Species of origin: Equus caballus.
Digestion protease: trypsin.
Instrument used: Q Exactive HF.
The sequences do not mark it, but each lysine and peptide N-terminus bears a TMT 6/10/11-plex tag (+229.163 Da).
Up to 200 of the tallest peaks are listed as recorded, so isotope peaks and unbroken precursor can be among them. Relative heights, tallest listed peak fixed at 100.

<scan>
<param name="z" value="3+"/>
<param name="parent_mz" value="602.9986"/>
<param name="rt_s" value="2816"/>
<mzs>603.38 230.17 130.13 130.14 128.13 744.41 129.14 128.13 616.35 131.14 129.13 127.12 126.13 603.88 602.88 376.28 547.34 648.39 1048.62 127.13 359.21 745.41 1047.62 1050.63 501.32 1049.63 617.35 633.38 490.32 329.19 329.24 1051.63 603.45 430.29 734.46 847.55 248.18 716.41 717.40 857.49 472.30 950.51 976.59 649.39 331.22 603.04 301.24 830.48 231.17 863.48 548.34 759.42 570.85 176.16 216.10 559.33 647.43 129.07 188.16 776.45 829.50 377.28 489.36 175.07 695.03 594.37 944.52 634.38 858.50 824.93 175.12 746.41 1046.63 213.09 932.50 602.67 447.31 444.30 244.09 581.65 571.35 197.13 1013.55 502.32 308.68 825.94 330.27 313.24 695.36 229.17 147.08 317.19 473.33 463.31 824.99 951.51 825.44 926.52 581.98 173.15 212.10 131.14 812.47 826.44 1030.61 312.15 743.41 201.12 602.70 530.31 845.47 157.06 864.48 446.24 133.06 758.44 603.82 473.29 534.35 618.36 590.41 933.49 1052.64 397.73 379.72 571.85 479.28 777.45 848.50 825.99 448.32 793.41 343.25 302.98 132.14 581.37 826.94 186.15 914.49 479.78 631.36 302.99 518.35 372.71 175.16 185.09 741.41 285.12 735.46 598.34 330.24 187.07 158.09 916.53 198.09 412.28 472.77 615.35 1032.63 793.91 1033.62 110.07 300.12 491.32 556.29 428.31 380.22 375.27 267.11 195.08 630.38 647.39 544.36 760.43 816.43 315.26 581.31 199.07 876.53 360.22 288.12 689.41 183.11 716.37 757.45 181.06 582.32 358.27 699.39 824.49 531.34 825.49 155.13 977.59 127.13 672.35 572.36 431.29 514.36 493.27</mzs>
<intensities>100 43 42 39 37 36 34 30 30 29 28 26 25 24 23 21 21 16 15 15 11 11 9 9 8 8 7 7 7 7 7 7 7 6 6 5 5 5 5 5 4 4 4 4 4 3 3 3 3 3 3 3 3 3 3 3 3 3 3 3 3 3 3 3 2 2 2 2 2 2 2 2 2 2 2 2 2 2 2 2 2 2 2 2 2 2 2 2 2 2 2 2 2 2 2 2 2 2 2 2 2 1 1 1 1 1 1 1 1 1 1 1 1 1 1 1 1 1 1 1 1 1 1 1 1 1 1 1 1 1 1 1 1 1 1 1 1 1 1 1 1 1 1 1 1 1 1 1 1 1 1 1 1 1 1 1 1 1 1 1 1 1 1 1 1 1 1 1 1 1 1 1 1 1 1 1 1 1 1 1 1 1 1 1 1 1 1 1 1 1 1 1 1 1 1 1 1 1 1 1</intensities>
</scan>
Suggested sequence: VTADQISSQTGNK
ID confidence: high, 99%
PTMs: only the fixed ones | Elemental formula: C70[13C]8H133N19[15N]2O27 | Calculated monoisotopic mass: 1805.9889 Da | Explained intensity: 61% | Backbone bonds with an ion: 12 of 12 | Neutral mass: 1805.974 Da
Labelled peaks:
- 126.13: tag reporter
- 127.12: tag reporter
- 127.13: tag reporter
- 127.13: tag reporter
- 128.13: tag reporter
- 128.13: tag reporter
- 129.13: tag reporter
- 129.14: tag reporter
- 130.13: tag reporter
- 130.14: tag reporter
- 131.14: tag reporter
- 131.14: tag reporter
- 132.14: tag reporter iso1
- 147.08: internal SS-28
- 157.06: internal SS-18
- 175.07: internal SS
- 183.11: internal IS-18
- 187.07: internal AD
- 198.09: internal SQ-18
- 201.12: internal IS
- 216.10: internal SQ
- 230.17: cleaved tag
- 231.17: cleaved tag iso1
- 244.09: internal DQ
- 288.12: internal TAD
- 301.24: a1
- 329.24: b1
- 330.24: b1 iso1
- 358.27: y1-18
- 376.28: y1
- 377.28: y1 iso1
- 379.72: y5-18^2
- 380.22: y5-18^2 iso1
- 412.28: b2-18
- 430.29: b2
- 431.29: b2 iso1
- 473.29: y2-17
- 473.33: a3
- 490.32: y2
- 491.32: y2 iso1
- 501.32: b3
- 502.32: b3 iso1
- 530.31: y3-17
- 547.34: y3
- 548.34: y3 iso1
- 598.34: b4-18
- 616.35: b4
- 617.35: b4 iso1
- 618.36: b4 iso2
- 630.38: y4-18
- 631.36: y4-17
- 648.39: y4
- 649.39: y4 iso1
- 716.41: a5
- 744.41: b5
- 745.41: b5 iso1
- 746.41: b5 iso2
- 758.44: y5-18
- 759.42: y5-17
- 776.45: y5
- 777.45: y5 iso1
- 829.50: a6
- 845.47: y6-18
- 857.49: b6
- 858.50: b6 iso1
- 863.48: y6
- 864.48: y6 iso1
- 916.53: a7
- 926.52: b7-18
- 932.50: y7-18
- 933.49: y7-17
- 944.52: b7
- 950.51: y7
- 951.51: y7 iso1
- 1013.55: b8-18